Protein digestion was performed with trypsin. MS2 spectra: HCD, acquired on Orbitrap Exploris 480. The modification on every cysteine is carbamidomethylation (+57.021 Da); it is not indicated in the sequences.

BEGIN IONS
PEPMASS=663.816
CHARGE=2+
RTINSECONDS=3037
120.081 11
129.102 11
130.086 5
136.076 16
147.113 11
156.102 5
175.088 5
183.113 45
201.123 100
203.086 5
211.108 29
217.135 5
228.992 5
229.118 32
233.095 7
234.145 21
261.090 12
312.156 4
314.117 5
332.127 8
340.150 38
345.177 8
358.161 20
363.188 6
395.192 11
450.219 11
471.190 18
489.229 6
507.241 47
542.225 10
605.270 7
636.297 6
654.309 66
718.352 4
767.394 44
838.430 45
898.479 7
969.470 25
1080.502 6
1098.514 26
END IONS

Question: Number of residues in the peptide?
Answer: The peptide is 12 residues long.

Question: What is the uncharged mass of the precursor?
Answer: 1325.617 Da, the result of (m/z minus 1.00728) times 2.

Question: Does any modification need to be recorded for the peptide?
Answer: None to report.

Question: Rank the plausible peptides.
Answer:
* EVEMALFGSESK | very high

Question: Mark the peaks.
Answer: 201.123 is a2, 654.309 is y6, 507.241 is y5, 838.430 is y8, 767.394 is y7, 340.150 is b3-H2O, 229.118 is b2, 211.108 is b2-H2O, 1098.514 is y10, 969.470 is y9, 234.145 is y2, 358.161 is b3, 471.190 is b4-H2O, 261.090 is int. EM, 129.102 is y1-H2O, 147.113 is y1, 120.081 is immonium F, 450.219 is y4, 542.225 is b5-H2O, 332.127 is int. EMA, 345.177 is y3-H2O, 233.095 is int. EM-CO, 363.188 is y3, 1080.502 is y10-H2O, 489.229 is y5-H2O, 636.297 is y6-H2O, 130.086 is y1-NH3, 203.086 is int. MA, 314.117 is int. EMA-H2O, 175.088 is int. MA-CO

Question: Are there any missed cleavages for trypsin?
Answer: Count: 0.

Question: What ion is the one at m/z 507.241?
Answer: m/z 507.241 is y5: the last 5 residues (GSESK), charge 1+.

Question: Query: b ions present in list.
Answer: b2 and b3.

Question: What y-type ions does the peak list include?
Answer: y1, y2, y3, y4, y5, y6, y7, y8, y9 and y10.